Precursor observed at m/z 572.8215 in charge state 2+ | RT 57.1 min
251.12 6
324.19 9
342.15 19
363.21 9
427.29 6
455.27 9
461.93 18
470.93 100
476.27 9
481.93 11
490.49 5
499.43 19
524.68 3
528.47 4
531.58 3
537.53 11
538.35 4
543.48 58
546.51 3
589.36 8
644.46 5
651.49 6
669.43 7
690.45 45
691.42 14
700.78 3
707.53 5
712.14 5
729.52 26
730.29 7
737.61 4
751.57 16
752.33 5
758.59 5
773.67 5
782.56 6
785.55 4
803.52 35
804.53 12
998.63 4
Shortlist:
#1 FGHLTIITDK	0.99
Monoisotopic mass: 1143.6288 Da
Precursor mass error: -0.3 ppm
Matched intensity: 63%
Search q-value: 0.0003
Measured neutral mass: 1143.628 Da
Ion assignments:
363.21 → y3
476.27 → y4
589.36 → y5
690.45 → y6
803.52 → y7
470.93 → y8(2+)
499.43 → y9(2+)
342.15 → b3
455.27 → b4
669.43 → b6
782.56 → b7
998.63 → b9
785.55 → y7-H2O
461.93 → y8-H2O(2+)
324.19 → b3-H2O
651.49 → b6-H2O
427.29 → a4
691.42 → y6 13C
804.53 → y7 13C

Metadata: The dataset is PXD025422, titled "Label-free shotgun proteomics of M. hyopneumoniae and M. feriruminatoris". The study's record names Mesomycoplasma hyopneumoniae 232 and Mycoplasma feriruminatoris. The sample: strain: 232; material: cells; medium: Hayflick medium without glucose with 0.5% sodium pyruvate; time: 48 h growth. enzyme=trypsin. Data were collected with CID fragmentation on LTQ Orbitrap Velos. Expect fragment mass errors of up to 0.5 m/z.